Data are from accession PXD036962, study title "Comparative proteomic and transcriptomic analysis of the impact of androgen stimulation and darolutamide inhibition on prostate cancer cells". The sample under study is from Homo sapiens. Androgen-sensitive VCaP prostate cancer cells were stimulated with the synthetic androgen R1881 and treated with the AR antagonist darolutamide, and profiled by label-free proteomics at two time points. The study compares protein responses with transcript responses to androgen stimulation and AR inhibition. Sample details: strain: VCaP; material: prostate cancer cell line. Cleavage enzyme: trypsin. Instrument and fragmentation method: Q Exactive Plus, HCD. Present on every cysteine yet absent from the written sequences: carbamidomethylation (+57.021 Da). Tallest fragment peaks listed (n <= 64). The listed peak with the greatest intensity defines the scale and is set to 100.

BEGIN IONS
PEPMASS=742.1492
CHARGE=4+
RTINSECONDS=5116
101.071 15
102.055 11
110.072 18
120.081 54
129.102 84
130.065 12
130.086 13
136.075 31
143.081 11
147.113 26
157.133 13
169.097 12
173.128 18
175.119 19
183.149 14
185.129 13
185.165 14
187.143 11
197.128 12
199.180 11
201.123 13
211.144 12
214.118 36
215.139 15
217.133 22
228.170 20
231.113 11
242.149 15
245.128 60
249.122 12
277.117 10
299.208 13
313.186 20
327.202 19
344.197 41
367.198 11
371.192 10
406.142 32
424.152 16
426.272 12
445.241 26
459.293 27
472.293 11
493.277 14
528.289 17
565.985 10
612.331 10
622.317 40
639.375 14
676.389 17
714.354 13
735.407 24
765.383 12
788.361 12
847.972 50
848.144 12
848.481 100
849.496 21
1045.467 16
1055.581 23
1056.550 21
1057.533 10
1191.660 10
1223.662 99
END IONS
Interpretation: EFM[+15.9949]PPGLQELIPFVKPAPIEQEPSKK (fairly confident, 90%)
Formula: C138H217N31O39S | Theoretical neutral mass: 2964.5671 Da | Matched intensity: 56% | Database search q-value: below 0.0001 | Protein match: Serine--tRNA ligase, cytoplasmic (SARS1, P49591) | Organism: Homo sapiens | Precursor neutral mass: 2964.568 Da | Residues whose order the peaks leave open: E1-F2, P4-L7, Q8-E9, P12-V14, P16-A17, P18-E22, P23-K25
Labelled peaks: 101.071 = imm Q, 102.055 = a1, 120.081 = imm F, 129.102 = y1-H2O, 130.086 = y1-NH3, 147.113 = y1, 249.122 = a2, 277.117 = b2, 313.186 = int PSK, 344.197 = int PFV, 371.192 = int LQE, 406.142 = b3-H2O, 424.152 = b3, 459.293 = y4, 472.293 = int PFVK, 493.277 = int PPGLQ, 528.289 = y9 2+, 612.331 = y11 2+, 622.317 = int PPGLQE, 676.389 = y12 2+, 788.361 = b7, 847.972 = y15 2+, 848.144 = y23 3+, 848.481 = y15 2+ isotope, 1045.467 = b9, 1055.581 = y9, 1223.662 = y11